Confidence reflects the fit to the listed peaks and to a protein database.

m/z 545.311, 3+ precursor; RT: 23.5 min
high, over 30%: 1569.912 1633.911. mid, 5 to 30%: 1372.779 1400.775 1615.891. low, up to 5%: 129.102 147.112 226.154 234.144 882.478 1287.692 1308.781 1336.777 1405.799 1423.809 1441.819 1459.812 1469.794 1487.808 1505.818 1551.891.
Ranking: {"SLRSLKM[Oxidation]QRNGISK": "60%"}
Labelled peaks: y1-H2O (129.10), y1 (147.11), y2 (234.14), b11 (1287.69), b12-CH4SO (1336.78), a12 (1372.78), b12 (1400.78), b13-CH4SO (1423.81), a13 (1459.81), b13-H2O (1469.79), b13 (1487.81), precursor (1633.91)

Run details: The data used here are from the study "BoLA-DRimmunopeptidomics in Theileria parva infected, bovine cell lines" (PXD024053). The biological source of the sample is Bos taurus. The peptides went into the measurement without being digested by a protease.